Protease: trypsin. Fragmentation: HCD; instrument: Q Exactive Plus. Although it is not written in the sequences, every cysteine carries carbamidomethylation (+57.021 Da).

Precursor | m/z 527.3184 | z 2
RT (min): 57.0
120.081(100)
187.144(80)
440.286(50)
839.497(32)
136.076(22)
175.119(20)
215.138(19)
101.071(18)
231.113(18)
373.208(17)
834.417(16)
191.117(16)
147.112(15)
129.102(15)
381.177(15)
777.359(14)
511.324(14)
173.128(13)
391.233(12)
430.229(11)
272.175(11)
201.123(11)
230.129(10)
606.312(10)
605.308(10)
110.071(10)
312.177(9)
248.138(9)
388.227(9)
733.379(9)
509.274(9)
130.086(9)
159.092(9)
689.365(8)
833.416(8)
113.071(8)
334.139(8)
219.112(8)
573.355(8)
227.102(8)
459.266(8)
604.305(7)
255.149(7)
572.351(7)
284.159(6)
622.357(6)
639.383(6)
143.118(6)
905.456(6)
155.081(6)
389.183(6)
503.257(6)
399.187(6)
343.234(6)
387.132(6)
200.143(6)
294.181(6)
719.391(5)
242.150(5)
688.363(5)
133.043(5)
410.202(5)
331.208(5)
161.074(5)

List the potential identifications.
{"TLSLQAPPVK": 0.99}

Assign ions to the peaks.
187.144 -> a(2), 440.286 -> y(4), 839.497 -> y(8), 215.138 -> b(2), 101.071 -> Q immonium, 147.112 -> y(1), 129.102 -> y(1)-H2O, 511.324 -> y(5), 130.086 -> y(1)-NH3, 284.159 -> b(3)-H2O, 622.357 -> y(6)-NH3, 639.383 -> y(6), 343.234 -> y(3), 294.181 -> internal-PPV
Further peaks fit a co-eluting peptide: FADLTDAAAR, charge 2, m/z 525.76; its peaks: 175.119 -> y(1), 219.112 -> b(2), 334.139 -> b(3), 388.227 -> y(4), 503.257 -> y(5), 604.305 -> y(6)